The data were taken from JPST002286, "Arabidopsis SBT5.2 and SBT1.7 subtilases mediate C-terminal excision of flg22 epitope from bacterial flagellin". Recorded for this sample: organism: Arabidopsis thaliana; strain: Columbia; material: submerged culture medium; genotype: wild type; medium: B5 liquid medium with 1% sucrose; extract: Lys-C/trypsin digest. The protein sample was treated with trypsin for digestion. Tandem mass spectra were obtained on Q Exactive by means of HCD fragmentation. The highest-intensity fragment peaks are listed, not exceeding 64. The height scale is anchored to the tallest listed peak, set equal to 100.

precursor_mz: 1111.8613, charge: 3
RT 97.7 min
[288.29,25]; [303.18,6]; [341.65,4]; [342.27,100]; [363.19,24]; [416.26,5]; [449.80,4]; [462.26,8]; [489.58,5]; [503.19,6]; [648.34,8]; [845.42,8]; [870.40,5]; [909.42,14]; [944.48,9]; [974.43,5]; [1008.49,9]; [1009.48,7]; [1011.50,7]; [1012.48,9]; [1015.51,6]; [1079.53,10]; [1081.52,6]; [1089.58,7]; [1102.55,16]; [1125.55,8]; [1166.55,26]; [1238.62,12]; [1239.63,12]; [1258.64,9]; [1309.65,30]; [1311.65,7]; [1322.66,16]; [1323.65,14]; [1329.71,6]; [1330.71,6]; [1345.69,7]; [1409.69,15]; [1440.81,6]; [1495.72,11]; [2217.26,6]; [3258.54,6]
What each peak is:
| m/z | ion |
|---|---|
| 363.19 | y3 |
| 462.26 | y4 |
| 648.34 | y5 |
| 909.42 | y7 |
| 1008.49 | y8 |
| 1079.53 | y9 |
| 1166.55 | y10 |
| 1322.66 | y12 |
| 1409.69 | y13 |
| 1011.50 | b10 |
| 1125.55 | b11 |
| 1238.62 | b12 |
| 1309.65 | b13 |
| 1495.72 | b14 |
| 845.42 | y7-CH4SO |
| 944.48 | y8-CH4SO |
| 1102.55 | y10-CH4SO |
| 1345.69 | y13-CH4SO |
| 1239.63 | b12 isotope |
Rank 1: LIHSGGPYGENLAWGSGDLSGVSAVNM[Oxidation]WVSEK
Confidence in the match: good, 90%
Intensity explained: 49% | Backbone bonds with an ion: 14 of 31 | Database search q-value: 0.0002